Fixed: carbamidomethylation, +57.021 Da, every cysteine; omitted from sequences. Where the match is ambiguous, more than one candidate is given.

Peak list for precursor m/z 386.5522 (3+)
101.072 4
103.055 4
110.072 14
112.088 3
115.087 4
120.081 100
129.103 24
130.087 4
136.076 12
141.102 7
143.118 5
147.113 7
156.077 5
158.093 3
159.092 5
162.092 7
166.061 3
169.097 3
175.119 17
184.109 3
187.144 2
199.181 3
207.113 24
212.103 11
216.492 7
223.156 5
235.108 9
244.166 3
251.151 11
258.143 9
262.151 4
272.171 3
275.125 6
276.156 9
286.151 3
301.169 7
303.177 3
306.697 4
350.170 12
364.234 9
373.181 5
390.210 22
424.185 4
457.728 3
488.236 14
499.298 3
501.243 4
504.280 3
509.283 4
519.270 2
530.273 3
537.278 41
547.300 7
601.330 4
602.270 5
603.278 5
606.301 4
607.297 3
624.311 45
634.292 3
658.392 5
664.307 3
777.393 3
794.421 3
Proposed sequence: LLHIYQQSR
Probability correct: 99%
Chemical formula: C52H84N16O14; Theoretical neutral mass: 1156.6353 Da; Intensity explained: 19%; From protein: RAS guanyl-releasing protein 2 (RASGRP2, Q7LDG7); Measured neutral mass: 1156.635 Da; Order not fixed by the main ion series: L1-H3, I4-Q6
Marked peaks: [(101.072, "imm(Q)"), (110.072, "imm(H)"), (112.088, "imm(R-NH3)"), (136.076, "imm(Y)"), (158.093, "y1-NH3"), (175.119, "y1"), (199.181, "a2"), (262.151, "y2"), (364.234, "b3"), (373.181, "y3-NH3"), (390.210, "y3"), (457.728, "y7-NH3 2+"), (501.243, "y4-NH3"), (664.307, "y5-NH3"), (777.393, "y6-NH3"), (794.421, "y6")]

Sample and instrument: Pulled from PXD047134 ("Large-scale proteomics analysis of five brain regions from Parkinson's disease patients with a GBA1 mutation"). The origin of the sample is Homo sapiens. Sample conditions: material: brain tissue; clinical group: idiopathic Parkinson's disease. Peptides were generated by digestion with trypsin. Peptides were fragmented with HCD and the spectra were recorded on Q Exactive HF.